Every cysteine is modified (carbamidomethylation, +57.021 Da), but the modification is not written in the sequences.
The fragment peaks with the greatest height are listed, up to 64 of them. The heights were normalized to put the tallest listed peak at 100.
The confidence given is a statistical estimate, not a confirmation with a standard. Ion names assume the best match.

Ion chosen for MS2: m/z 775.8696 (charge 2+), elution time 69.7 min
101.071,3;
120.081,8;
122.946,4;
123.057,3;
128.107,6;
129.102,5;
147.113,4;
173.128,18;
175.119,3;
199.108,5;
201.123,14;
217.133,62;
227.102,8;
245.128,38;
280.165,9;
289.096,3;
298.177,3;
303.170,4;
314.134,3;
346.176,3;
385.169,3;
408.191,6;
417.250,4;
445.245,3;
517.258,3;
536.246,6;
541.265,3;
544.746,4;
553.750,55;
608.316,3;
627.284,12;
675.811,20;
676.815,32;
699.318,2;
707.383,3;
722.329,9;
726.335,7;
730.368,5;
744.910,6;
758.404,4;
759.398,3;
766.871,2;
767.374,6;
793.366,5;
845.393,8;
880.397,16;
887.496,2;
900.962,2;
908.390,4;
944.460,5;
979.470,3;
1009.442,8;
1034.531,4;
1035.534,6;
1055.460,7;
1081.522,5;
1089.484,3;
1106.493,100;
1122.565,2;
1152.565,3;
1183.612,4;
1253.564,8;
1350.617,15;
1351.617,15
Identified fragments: 147.113 (y1+), 408.191 (y3+), 536.246 (y4+), 722.329 (y5+), 793.366 (y6+), 880.397 (y7+), 1009.442 (y8+), 1106.493 (y9+), 553.750 (y9++), 1253.564 (y10+), 627.284 (y10++), 1350.617 (y11+), 675.811 (y11++), 726.335 (y12++), 201.123 (b2+), 298.177 (b3+), 445.245 (b4+), 129.102 (y1-H2O+), 544.746 (y9-H2O++), 280.165 (b3-H2O+), 173.128 (a2+), 417.250 (a4+), 766.871 (prec-H2O++), 199.108 (int TP), 217.133 (int PF-CO), 227.102 (int PE), 245.128 (int PF), 289.096 (int QC), 314.134 (int PES), 346.176 (int TPF), 385.169 (int PESA), 101.071 (Imm-Q), 120.081 (Imm-F), 1351.617 (y11+ isotope)
Sequences that fit:
1. VTPFPESAWQCTK (0.99)
Mods: only the fixed ones | Elemental formula: C70H103N17O21S | Precursor mass error: +0.7 ppm | Explained intensity: 77% | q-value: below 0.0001 | Residues the ladder does not order: C11-T12

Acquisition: The protein sample was treated with trypsin for digestion. MS/MS on Orbitrap Exploris 480, fragmentation by HCD.